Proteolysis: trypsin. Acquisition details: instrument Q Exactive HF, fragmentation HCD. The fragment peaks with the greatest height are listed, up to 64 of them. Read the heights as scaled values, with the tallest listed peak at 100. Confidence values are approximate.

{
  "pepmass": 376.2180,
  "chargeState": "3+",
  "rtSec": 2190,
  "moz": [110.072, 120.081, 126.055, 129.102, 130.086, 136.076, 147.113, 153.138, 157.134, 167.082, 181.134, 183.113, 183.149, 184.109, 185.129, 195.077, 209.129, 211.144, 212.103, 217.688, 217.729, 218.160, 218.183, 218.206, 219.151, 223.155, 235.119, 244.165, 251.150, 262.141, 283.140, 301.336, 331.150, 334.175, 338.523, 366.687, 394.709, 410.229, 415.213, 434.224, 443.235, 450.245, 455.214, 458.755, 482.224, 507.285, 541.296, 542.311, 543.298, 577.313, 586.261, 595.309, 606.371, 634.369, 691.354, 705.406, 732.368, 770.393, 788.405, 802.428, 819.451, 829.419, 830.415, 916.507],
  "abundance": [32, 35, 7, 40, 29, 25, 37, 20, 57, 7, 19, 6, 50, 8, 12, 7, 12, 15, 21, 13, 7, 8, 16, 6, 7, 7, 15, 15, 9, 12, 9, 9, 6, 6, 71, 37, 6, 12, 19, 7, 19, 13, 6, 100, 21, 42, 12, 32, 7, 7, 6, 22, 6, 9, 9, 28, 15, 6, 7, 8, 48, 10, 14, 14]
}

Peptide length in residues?
The peptide has 10 residues.

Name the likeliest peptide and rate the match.
LPPNAMRISK
Probability correct: 99%
Other possibilities: none

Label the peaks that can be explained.
129.102 [y1-H2O] | 130.086 [y1-NH3] | 147.113 [y1] | 183.149 [a2] | 211.144 [b2] | 283.140 [internal-PNA] | 338.523 [y9^3+] | 410.229 [y7^2+] | 450.245 [y8-NH3^2+] | 458.755 [y8^2+] | 507.285 [y9^2+] | 634.369 [y5] | 705.406 [y6] | 802.428 [y7-NH3] | 819.451 [y7] | 916.507 [y8]